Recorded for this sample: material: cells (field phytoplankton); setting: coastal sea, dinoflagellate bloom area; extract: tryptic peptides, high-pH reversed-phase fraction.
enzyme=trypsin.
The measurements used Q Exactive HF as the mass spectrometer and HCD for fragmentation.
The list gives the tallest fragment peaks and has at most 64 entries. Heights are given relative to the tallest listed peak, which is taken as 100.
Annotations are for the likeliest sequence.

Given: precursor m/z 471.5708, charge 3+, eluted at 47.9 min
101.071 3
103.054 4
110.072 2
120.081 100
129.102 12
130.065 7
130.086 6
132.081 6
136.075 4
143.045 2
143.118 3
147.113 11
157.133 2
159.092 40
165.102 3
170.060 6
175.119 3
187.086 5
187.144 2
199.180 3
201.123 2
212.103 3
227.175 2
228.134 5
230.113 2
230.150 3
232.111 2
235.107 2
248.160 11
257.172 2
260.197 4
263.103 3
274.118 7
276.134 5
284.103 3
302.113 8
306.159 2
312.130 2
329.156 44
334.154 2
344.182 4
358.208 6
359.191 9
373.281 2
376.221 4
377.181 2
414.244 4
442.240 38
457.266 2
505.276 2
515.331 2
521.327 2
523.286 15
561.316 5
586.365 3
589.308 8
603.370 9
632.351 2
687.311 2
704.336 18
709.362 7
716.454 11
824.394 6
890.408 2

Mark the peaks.
  147.113 y1+ +K
  248.160 y2+ +T
  376.221 y3+ +Q
  523.286 y4+ +F
  709.362 y5+ +W
  824.394 y6+ +D
  329.156 b3+ +RGD
  442.240 b4+ +L
  589.308 b5+ +F
  704.336 b6+ +D
  890.408 b7+ +W
  129.102 y1-H2O+
  130.086 y1-NH3+
  230.150 y2-H2O+
  358.208 y3-H2O+
  359.191 y3-NH3+
  505.276 y4-H2O+
  312.130 b3-NH3+
  687.311 b6-NH3+
  414.244 a4+
  561.316 a5+
  212.103 internal QT-H2O
  230.113 internal QT
  235.107 internal FD-CO
  263.103 internal FD
  274.118 internal DW-CO
  276.134 internal FQ
  302.113 internal DW
  306.159 internal WF-CO
  334.154 internal WF
  377.181 internal FQT
  101.071 imm Q
  120.081 imm F
  159.092 imm W

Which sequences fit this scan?
RGDLFDWFQTK
Conf.: almost certain

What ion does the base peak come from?
m/z 120.081 is identified as imm F, representing the immonium ion of phenylalanine.

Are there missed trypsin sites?
1, namely after R1.

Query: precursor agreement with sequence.
The calculated value is m/z 471.5701, and the resulting error is +1.5 ppm.

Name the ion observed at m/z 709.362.
The signal at m/z 709.362 is annotated y5+: the last 5 residues (WFQTK), charge 1+.